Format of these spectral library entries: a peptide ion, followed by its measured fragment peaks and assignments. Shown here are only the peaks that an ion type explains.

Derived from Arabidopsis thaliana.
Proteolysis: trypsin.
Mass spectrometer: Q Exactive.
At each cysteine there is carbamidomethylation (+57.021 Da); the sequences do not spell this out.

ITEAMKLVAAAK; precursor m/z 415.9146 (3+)
360.227: 244 = y4,
451.776: 348 = y9²⁺,
459.295: 242 = y5,
507.294: 338 = y10-H2O²⁺,
516.298: 328 = y10²⁺,
566.827: 1000 = y11²⁺,
572.386: 354 = y6,
656.348: 72 = b6-H2O,
700.474: 431 = y7,
831.515: 207 = y8,
902.553: 432 = y9
Match confidence: confident

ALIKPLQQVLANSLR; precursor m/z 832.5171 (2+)
560.312: 14 = y5,
619.868: 32 = y11²⁺,
673.401: 25 = y6,
675.405: 11 = y12-NH3²⁺,
683.918: 120 = y12²⁺,
740.457: 20 = y13²⁺,
772.473: 19 = y7,
900.528: 34 = y8,
1028.586: 40 = y9,
1141.675: 46 = y10,
1221.696: 24 = y11-NH3,
1238.725: 1000 = y11,
1366.817: 86 = y12
Match confidence: confident

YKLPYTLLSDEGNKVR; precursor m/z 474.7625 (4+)
351.701: 130 = y6²⁺,
405.257: 95 = b3,
409.213: 171 = y7²⁺,
443.720: 84 = y8-H2O²⁺,
452.730: 720 = y8²⁺,
502.306: 104 = b4,
509.272: 640 = y9²⁺,
516.331: 68 = y4,
556.324: 57 = y5-NH3,
565.814: 159 = y10²⁺,
573.348: 353 = y5,
616.339: 95 = y11²⁺,
665.368: 78 = b5,
684.379: 70 = y6-H2O,
688.868: 57 = y12-H2O²⁺,
702.396: 375 = y6,
737.391: 94 = y13-H2O²⁺,
748.413: 105 = b6-H2O,
766.417: 160 = b6,
817.411: 407 = y7,
879.501: 65 = b7,
886.435: 95 = y8-H2O,
904.452: 1000 = y8,
1017.535: 331 = y9
Match confidence: confident

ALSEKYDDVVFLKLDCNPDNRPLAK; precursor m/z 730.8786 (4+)
455.763: 230 = y8²⁺,
650.306: 202 = y11²⁺,
698.442: 324 = y6,
706.853: 639 = y12²⁺,
770.903: 881 = y13²⁺,
827.446: 627 = y14²⁺,
840.769: 419 = y21³⁺,
892.466: 281 = y15-NH3²⁺,
900.972: 1000 = y15²⁺,
910.515: 613 = y8,
912.796: 708 = y23³⁺,
922.421: 715 = b8,
950.510: 401 = y16²⁺,
1021.488: 920 = b9,
1120.558: 609 = b10,
1184.588: 307 = y10,
1196.601: 460 = y20²⁺,
1299.615: 478 = y11,
1412.703: 352 = y12
Match confidence: confident